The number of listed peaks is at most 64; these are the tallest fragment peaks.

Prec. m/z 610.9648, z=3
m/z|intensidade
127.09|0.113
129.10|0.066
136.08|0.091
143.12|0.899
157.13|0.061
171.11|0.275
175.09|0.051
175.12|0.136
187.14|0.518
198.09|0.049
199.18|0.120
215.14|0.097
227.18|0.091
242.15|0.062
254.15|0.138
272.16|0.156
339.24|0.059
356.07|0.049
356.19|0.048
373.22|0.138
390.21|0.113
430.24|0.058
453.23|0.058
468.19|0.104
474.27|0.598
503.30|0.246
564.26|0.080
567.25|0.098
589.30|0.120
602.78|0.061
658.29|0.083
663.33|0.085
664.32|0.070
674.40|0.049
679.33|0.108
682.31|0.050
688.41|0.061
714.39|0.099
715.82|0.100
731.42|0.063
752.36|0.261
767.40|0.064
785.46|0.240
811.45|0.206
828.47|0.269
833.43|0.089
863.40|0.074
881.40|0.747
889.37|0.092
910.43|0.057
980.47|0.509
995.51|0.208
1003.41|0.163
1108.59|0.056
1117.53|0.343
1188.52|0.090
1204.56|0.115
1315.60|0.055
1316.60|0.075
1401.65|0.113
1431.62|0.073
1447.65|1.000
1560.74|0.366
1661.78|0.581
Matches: {"AMLHFC(+57.02)ENPGK(+43.01)IQSR": "40%"}
Precursor neutral mass: 1829.873 Da
Annotated peaks:
175.09  a2+
175.12  y1+
390.21  y3+
453.23  b4+
503.30  y4+
674.40  y5+
714.39  y6-NH3+
731.42  y6+
811.45  y7-NH3+
828.47  y7+
889.37  b7+
1003.41  b8+

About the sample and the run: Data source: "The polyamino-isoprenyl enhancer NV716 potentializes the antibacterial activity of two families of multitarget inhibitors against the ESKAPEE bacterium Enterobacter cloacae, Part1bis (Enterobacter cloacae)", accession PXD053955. Source species: Enterobacter cloacae. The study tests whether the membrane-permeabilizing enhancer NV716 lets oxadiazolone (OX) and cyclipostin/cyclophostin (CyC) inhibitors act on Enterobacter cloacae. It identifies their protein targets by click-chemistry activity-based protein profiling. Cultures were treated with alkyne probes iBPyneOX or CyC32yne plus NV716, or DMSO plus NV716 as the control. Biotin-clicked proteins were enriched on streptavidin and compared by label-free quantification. The protease used was trypsin. Instrument: Q Exactive Plus. Note that fragments of known charge are reported as if singly charged.